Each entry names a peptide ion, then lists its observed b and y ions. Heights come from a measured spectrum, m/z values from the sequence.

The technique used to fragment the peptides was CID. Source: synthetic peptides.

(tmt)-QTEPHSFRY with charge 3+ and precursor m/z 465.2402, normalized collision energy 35
182.0812,"3" [y1+]
338.1823,"2" [y2+]
355.1745,"15" [y5++]
358.2288,"3" [b1+]
403.7008,"91" [y6++]
411.7190,"16" [b5++]
455.2350,"15" [b6++]
485.2507,"4" [y3+]
518.7460,"1" [y8++]
528.7692,"1" [b7++]
572.2827,"37" [y4+]
588.3190,"100" [b3+]
606.8198,"8" [b8++]
685.3718,"3" [b4+]
709.3416,"6" [y5+]
806.3944,"4" [y6+]

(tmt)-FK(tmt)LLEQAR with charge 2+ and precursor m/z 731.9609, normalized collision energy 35
246.1561,"3" [y2+]
374.2146,"71" [y3+]
377.2386,"14" [b1+]
480.8360,"13" [b4++]
503.2572,"16" [y4+]
543.8453,"9" [y7++]
545.3572,"33" [b5++]
609.3865,"91" [b6++]
616.3413,"19" [y5+]
644.9051,"71" [b7++]
734.4965,"14" [b2+]
847.5806,"18" [b3+]
960.6647,"32" [b4+]
1086.6832,"23" [y7+]
1089.7073,"100" [b5+]
1217.7659,"27" [b6+]
1288.8030,"58" [b7+]

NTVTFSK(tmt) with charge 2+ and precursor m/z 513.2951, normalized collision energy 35
216.0979,"18" [b2+]
315.1663,"23" [b3+]
356.2156,"2" [y4++]
376.2757,"38" [y1+]
405.7498,"15" [y5++]
416.2140,"26" [b4+]
456.2736,"3" [y6++]
463.3078,"69" [y2+]
563.2824,"12" [b5+]
610.3762,"45" [y3+]
650.3144,"15" [b6+]
711.4238,"100" [y4+]
810.4922,"19" [y5+]

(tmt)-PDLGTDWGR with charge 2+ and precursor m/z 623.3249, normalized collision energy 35
232.1404,"1" [y2+]
418.2197,"92" [y3+]
442.2499,"37" [b2+]
533.2466,"1" [y4+]
555.3340,"5" [b3+]
612.3555,"2" [b4+]
691.3158,"4" [y6+]
713.4031,"2" [b5+]
804.3999,"31" [y7+]
828.4301,"100" [b6+]
919.4268,"1" [y8+]
1014.5094,"4" [b7+]
1071.5309,"5" [b8+]

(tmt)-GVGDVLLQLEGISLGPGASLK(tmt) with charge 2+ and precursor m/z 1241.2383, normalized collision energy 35
376.2757,"10" [y1+]
386.2601,"4" [b2+]
443.2816,"4" [b3+]
489.3598,"9" [y2+]
558.3085,"78" [b4+]
576.3918,"19" [y3+]
647.4290,"7" [y4+]
657.3769,"29" [b5+]
704.4504,"6" [y5+]
770.4610,"48" [b6+]
801.5032,"49" [y6+]
856.5114,"1" [y15++]
858.5247,"99" [y7+]
883.5450,"44" [b7+]
971.6087,"29" [y8+]
1011.6036,"58" [b8+]
1058.6407,"100" [y9+]
1124.6876,"36" [b9+]
1171.7247,"12" [y10+]
1228.7462,"31" [y11+]
1253.7302,"35" [b10+]
1310.7517,"31" [b11+]
1357.7888,"34" [y12+]
1423.8358,"72" [b12+]
1470.8729,"33" [y13+]
1510.8678,"23" [b13+]
1598.9315,"24" [y14+]
1623.9519,"14" [b14+]
1680.9734,"28" [b15+]
1712.0155,"22" [y15+]
1825.0996,"14" [y16+]
1835.0476,"2" [b17+]
1906.0847,"9" [b18+]
1924.1681,"22" [y17+]
1993.1167,"2" [b19+]

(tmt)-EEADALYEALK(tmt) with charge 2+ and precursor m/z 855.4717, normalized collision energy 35
359.2128,"11" [b1+]
376.2757,"29" [y1+]
488.2554,"19" [b2+]
489.3598,"16" [y2+]
559.2925,"11" [b3+]
560.3969,"32" [y3+]
576.3291,"3" [y8++]
674.3195,"100" [b4+]
676.3690,"2" [y10++]
689.4395,"19" [y4+]
745.3566,"41" [b5+]
858.4406,"11" [b6+]
965.5869,"18" [y6+]
1021.5040,"19" [b7+]
1036.6240,"68" [y7+]
1150.5465,"27" [b8+]
1151.6510,"21" [y8+]
1221.5836,"19" [b9+]
1222.6881,"23" [y9+]
1334.6677,"14" [b10+]
1351.7307,"11" [y10+]

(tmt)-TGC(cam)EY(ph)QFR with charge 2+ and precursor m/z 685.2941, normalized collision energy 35
322.1874,"14" [y2+]
331.2179,"21" [b1+]
388.2393,"17" [b2+]
411.6628,"1" [y5++]
450.2459,"7" [y3+]
520.1888,"9" [y7++]
548.2700,"30" [b3+]
677.3126,"100" [b4+]
693.2756,"54" [y4+]
822.3182,"17" [y5+]
920.3422,"30" [b5+]
982.3488,"13" [y6+]
1039.3704,"91" [y7+]
1048.4009,"66" [b6+]
1195.4692,"57" [b7+]

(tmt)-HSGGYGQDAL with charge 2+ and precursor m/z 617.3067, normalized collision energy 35
366.1873,"1" [b5++]
367.2291,"3" [b1+]
394.6981,"2" [b6++]
454.2611,"2" [b2+]
458.7274,"14" [b7++]
503.2460,"1" [y5+]
511.2826,"2" [b3+]
516.2408,"100" [b8++]
551.7594,"82" [b9++]
568.3041,"3" [b4+]
731.3674,"10" [b5+]
788.3889,"4" [b6+]
867.3843,"1" [y9+]
916.4474,"4" [b7+]

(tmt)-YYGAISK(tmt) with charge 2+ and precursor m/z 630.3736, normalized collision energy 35
376.2757,"24" [y1+]
393.2336,"46" [b1+]
434.2605,"1" [y6++]
463.3078,"47" [y2+]
556.2969,"38" [b2+]
576.3918,"27" [y3+]
613.3184,"26" [b3+]
647.4290,"12" [y4+]
684.3555,"31" [b4+]
704.4504,"57" [y5+]
797.4395,"34" [b5+]
867.5137,"100" [y6+]
884.4716,"10" [b6+]